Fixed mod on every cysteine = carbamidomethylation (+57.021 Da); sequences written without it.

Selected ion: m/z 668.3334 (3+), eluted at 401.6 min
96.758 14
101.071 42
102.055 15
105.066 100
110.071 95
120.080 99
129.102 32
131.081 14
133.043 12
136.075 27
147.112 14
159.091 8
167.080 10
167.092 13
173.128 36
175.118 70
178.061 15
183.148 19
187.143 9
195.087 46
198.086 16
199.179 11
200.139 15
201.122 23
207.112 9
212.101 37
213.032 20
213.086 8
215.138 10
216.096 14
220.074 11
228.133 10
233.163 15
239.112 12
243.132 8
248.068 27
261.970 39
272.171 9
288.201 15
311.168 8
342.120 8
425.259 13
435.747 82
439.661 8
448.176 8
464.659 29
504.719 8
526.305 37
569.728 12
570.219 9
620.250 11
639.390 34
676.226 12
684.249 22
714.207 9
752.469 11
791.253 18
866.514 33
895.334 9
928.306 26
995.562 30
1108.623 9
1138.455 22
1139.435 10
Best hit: GHM(+15.99)NNNPNLENLLTHIR
Assignment confidence: almost certain
Modified residues: oxidation on M3
Formula: C83H135N29O27S
Monoisotopic mass: 2001.9803 Da
Share of listed intensity explained: 34%
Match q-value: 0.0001
Protein match: 60S acidic ribosomal protein P0 (TRIADDRAFT_63360, B3S429)
Protein positions: 67-83
Precursor neutral mass: 2001.978 Da
Peak assignments: [(102.055, "imm E"), (110.071, "imm H"), (167.092, "a2+"), (175.118, "y1+"), (195.087, "b2+"), (220.074, "b4-NH3++"), (288.201, "y2+"), (342.120, "b3+"), (425.259, "y3+"), (439.661, "b8-NH3++"), (448.176, "b8++"), (504.719, "b9++"), (526.305, "y4+"), (620.250, "b6-CH4SO+"), (639.390, "y5+"), (684.249, "b6+"), (752.469, "y6+"), (866.514, "y7+"), (895.334, "b8+"), (995.562, "y8+"), (1108.623, "y9+")]

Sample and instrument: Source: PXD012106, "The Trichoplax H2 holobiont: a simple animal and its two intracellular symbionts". The sample originates from Trichoplax sp. H2. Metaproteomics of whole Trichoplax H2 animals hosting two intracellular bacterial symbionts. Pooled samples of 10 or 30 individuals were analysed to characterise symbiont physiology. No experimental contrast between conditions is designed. The enzyme used for digestion was trypsin. Recorded with HCD fragmentation (instrument: Q Exactive).